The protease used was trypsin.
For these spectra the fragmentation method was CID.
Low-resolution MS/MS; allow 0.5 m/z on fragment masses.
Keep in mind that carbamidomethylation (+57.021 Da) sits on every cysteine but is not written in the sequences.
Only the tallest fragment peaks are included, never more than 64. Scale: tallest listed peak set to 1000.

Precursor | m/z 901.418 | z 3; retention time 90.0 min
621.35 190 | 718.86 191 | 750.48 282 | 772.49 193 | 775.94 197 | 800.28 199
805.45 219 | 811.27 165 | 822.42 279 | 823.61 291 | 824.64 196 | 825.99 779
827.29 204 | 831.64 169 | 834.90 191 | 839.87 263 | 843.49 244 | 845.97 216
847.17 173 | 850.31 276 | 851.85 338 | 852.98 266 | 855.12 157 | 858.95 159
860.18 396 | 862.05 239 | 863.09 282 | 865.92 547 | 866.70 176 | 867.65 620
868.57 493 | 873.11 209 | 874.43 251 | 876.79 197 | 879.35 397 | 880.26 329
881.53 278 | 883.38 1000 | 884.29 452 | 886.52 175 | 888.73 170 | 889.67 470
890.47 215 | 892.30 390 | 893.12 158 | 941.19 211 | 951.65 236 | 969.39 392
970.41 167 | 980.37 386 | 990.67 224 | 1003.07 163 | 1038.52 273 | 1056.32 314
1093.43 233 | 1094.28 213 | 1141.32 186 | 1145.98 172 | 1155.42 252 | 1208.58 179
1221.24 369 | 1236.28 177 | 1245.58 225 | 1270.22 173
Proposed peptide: NVYDSGSVFSPEVLDLTEEDLMDK, 0.90
Share of listed intensity explained: 28%
Cleavages seen: 11 of 23
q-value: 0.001
Observed mass: 2701.232 Da
Specificity: one end was not made by the enzyme
Residues the ladder does not order: N1-S7, P11-L14, D20-M22, D23-K24
Matched peaks: 621.35 (y5); 750.48 (y6); 879.35 (y7); 980.37 (y8); 1093.43 (y9); 1208.58 (y10); 867.65 (y15++); 941.19 (y16++); 990.67 (y17++); 822.42 (b8); 969.39 (b9); 1056.32 (b10); 862.05 (b16++); 1221.24 (b22++); 1038.52 (b10-H2O); 805.45 (b15++ or b8-NH3); 970.41 (b9 isotope)